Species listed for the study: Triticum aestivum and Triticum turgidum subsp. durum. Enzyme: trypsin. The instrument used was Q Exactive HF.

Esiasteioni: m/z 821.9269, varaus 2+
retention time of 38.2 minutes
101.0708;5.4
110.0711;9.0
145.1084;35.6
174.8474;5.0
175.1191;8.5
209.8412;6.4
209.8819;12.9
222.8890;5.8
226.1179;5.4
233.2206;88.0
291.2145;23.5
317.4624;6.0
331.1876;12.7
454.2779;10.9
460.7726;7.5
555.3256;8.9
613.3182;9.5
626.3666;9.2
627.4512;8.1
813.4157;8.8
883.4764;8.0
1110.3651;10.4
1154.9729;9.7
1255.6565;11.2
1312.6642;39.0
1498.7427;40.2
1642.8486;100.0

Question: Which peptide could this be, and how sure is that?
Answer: (+144.10)-WGPQFEQATYK(+144.10)
Conf.: 0.99

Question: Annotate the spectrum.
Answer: [(101.0708, "immonium Q"), (145.1084, "whole tag"), (291.2145, "y1"), (331.1876, "b1"), (454.2779, "y2"), (555.3256, "y3"), (613.3182, "b4"), (626.3666, "y4"), (813.4157, "p-NH3(2+)"), (883.4764, "y6"), (1255.6565, "y9"), (1312.6642, "y10"), (1642.8486, "p")]

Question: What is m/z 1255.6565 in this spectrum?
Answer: Identity of m/z 1255.6565: y9 - the last 9 residues (PQFEQATYK), charge 1+.